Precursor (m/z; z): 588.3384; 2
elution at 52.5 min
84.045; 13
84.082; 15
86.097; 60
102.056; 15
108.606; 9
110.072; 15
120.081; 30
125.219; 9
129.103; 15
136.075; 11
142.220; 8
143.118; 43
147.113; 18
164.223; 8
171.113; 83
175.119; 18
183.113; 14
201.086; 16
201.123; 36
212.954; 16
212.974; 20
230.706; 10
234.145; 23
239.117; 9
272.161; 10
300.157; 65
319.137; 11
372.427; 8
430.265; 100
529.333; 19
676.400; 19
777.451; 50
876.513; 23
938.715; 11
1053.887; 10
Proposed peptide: VAEVTFVPVSK
Reliability: 0.99
Other candidates: n/a
Chemical formula: C55H90N12O16
Explained intensity: 72%
Cleavages seen: 8 of 10
Organism: Bos taurus
Precursor neutral mass: 1174.662 Da
Order taken from the database: V1-A2, P8-V9
What each peak is: 84.045 [Imm-E-18], 84.082 [Imm-K-17], 102.056 [Imm-E], 120.081 [Imm-F], 129.103 [y1-18], 143.118 [a2], 147.113 [y1], 171.113 [b2], 183.113 [internal-VT-18], 201.086 [internal-AE], 201.123 [internal-VT], 234.145 [y2], 272.161 [a3], 300.157 [b3], 430.265 [y4], 529.333 [y5], 676.400 [y6], 777.451 [y7], 876.513 [y8]

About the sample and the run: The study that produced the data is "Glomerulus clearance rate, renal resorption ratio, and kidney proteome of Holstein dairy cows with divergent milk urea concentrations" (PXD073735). Species of origin: Bos taurus. Sample details: strain: German Holstein; material: kidney cortex and medulla; medium: total mixed ration, 15% crude protein. The protein sample was treated with trypsin for digestion. The instrument in this experiment was Q Exactive HF.